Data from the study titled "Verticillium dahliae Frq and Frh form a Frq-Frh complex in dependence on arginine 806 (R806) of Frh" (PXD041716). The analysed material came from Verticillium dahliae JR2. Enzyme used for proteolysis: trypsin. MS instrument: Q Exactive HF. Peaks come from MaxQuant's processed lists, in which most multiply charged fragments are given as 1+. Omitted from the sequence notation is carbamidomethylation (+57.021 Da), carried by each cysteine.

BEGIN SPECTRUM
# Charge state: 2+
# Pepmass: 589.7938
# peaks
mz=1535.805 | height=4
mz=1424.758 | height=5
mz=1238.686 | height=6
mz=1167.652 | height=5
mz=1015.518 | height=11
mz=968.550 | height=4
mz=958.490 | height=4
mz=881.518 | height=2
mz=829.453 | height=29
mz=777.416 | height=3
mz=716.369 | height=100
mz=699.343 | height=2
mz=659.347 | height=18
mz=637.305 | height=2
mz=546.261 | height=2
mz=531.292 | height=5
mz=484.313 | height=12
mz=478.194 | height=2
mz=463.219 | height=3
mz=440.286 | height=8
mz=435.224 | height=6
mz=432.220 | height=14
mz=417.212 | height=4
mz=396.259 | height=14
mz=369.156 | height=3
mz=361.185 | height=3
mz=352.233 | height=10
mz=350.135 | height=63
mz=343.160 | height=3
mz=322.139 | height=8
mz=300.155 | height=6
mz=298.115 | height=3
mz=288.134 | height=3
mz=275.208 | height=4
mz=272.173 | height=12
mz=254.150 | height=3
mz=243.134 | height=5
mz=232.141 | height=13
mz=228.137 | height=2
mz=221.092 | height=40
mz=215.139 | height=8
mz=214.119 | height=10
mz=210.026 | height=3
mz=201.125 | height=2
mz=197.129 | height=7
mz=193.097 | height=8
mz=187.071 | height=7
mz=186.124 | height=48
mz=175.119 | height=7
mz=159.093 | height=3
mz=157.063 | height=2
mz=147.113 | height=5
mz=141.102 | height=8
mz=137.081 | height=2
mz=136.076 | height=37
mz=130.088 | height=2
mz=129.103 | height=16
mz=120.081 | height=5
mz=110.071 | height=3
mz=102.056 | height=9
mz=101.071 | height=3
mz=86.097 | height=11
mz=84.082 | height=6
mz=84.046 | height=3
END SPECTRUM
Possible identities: {"YGEIGAGVAEGR": "firm"}
Modified residues: none
Molecular formula: C50H79N15O18
Calculated mass: 1177.5728 Da
Explained intensity: 64%
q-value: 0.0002
Measured neutral mass: 1177.573 Da
Cleavage: one end was not made by the enzyme
Stretches of unproven order: A6-G7
Identified fragments:
- 86.097: imm(L/I)
- 102.056: imm(E)
- 136.076: imm(Y)
- 137.081: imm(Y) M+1
- 175.119: y1
- 187.071: int(GE)
- 193.097: a2
- 215.139: int(EI-CO)
- 221.092: b2
- 228.137: int(AGV)
- 232.141: y2
- 243.134: int(EI)
- 300.155: int(GEI)
- 322.139: a3
- 350.135: b3
- 361.185: y3
- 432.220: y4
- 435.224: a4
- 463.219: b4
- 531.292: y5
- 659.347: y7
- 699.343: y8-NH3
- 716.369: y8
- 829.453: y9
- 958.490: y10
- 1015.518: y11